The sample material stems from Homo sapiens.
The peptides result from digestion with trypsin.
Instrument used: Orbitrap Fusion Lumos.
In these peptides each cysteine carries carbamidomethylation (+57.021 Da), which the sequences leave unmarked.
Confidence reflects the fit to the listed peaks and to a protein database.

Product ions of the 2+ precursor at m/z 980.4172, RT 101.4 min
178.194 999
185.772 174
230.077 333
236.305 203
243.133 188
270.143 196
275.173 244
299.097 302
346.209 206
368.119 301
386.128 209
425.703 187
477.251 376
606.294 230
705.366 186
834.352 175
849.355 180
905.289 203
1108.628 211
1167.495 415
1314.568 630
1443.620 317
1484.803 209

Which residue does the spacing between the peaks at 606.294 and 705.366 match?
The difference is 99.072, which corresponds to valine (V), residue mass 99.068.

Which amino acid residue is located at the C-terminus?
Lysine, i.e. K.

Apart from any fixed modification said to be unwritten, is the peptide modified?
Negative.

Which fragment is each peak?
275.173 y2 +QK, 346.209 y3 +A, 477.251 y4 +M, 606.294 y5 +E, 705.366 y6 +V, 1167.495 y10, 1314.568 y11 +F, 1443.620 y12 +E, 230.077 b2 +DN, 299.097 b3-H2O, 386.128 b4-H2O, 243.133 internal LE

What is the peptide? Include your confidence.
1) DNSSLEFDSEMVEMAQK (99%)